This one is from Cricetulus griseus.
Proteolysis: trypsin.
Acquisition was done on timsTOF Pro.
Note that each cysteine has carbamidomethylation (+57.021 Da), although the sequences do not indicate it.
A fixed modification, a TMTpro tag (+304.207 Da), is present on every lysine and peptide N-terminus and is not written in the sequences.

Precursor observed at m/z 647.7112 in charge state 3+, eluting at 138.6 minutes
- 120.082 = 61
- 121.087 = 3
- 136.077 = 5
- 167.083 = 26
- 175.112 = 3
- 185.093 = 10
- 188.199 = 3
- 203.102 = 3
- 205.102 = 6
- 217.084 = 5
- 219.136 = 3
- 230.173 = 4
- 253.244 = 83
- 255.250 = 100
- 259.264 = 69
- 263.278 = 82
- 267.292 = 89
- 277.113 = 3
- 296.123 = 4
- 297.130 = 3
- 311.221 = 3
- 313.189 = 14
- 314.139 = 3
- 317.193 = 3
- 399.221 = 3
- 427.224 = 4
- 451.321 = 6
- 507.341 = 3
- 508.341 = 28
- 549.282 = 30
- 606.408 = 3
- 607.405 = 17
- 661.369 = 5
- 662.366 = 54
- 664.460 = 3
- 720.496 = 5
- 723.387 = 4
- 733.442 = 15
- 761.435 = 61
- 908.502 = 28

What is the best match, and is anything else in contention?
EDLVFPSEIVGK [firm]

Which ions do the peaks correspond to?
mz,ion
451.32,y1
508.34,y2
607.41,y3
720.50,y4
549.28,b2
662.37,b3
761.44,b4
908.50,b5
733.44,a4
399.22,int. EIVG
120.08,Imm-F
121.09,Imm-F 13C

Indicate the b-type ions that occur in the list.
b2, b3, b4 and b5.

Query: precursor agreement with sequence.
With a calculated m/z of 647.7111, the error comes to +0.1 ppm.